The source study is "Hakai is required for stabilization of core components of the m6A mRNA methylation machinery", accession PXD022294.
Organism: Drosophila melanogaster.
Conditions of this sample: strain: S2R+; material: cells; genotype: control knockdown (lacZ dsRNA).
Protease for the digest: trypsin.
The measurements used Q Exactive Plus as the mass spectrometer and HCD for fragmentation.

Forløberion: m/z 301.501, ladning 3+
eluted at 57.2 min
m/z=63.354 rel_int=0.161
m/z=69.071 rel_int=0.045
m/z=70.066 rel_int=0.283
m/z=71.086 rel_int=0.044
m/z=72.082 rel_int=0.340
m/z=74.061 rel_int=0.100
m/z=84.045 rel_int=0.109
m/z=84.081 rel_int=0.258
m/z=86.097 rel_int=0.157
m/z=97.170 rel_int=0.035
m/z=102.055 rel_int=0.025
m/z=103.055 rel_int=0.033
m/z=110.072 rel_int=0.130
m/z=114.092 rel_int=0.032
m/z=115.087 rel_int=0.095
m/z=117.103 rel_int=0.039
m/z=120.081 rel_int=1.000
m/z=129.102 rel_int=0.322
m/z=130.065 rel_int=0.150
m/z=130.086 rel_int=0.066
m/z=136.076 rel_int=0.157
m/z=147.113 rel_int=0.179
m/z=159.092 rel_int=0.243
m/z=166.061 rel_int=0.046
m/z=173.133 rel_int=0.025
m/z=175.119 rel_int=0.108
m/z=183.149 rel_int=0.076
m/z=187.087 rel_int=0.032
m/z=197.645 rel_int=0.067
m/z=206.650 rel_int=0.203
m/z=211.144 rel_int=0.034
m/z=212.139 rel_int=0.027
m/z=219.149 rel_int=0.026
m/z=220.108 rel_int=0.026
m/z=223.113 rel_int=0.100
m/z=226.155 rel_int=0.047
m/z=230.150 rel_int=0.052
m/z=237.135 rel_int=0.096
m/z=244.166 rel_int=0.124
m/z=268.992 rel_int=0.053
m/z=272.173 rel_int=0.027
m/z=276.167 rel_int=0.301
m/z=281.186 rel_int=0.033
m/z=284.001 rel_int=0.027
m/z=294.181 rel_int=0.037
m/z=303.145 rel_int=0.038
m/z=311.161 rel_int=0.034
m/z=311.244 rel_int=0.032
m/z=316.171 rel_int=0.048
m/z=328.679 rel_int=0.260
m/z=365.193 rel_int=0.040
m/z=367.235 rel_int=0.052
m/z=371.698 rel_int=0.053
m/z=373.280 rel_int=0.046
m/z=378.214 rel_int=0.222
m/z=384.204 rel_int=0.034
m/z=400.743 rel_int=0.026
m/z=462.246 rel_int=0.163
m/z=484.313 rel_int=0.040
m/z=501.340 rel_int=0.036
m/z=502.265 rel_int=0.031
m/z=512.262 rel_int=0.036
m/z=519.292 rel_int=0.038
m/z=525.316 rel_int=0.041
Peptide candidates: {"FVHQFPK": "99%"}
Theoretical neutral mass: 901.4810 Da; Intensity explained: 55%; Bond coverage: 6 of 6; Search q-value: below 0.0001; Protein match: U5 small nuclear ribonucleoprotein 200 kDa helicase (Brr2, Q9VUV9); Location: 1177-1183; Taxon: Drosophila melanogaster; Observed mass: 901.481 Da
Assignments:
mz,ion
70.066,imm P
72.082,imm V
74.061,y1++
84.045,imm Q-NH3
84.081,imm K-NH3
110.072,imm H
120.081,imm F
129.102,y1-H2O+
130.086,y1-NH3+
147.113,y1+
219.149,a2+
226.155,y2-H2O+
237.135,internal-VH
244.166,y2+
328.679,y5++
365.193,internal-VHQ
378.214,y6++
384.204,b3+
502.265,y4-NH3+
512.262,b4+
519.292,y4+